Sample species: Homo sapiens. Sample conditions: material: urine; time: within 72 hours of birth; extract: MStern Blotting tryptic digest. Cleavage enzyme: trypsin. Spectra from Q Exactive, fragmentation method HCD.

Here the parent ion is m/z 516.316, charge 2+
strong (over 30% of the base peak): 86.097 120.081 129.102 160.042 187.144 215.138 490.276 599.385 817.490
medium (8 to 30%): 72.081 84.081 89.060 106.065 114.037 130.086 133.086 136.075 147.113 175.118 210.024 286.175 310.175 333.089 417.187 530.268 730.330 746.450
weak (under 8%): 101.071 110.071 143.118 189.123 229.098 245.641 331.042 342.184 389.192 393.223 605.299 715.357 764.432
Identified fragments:
* 175.118 = y1
* 599.385 = y5
* 746.450 = y6
* 817.490 = y7
* 215.138 = b2
* 286.175 = b3
* 187.144 = a2
* 86.097 = immonium L/I
* 120.081 = immonium F
Interpretation: TLAFPLTIR
Posterior probability: 99%
Runners-up: n/a
Modifications: none | Formula: C49H82N12O12 | From protein: Endothelial protein C receptor (PROCR, Q9UNN8)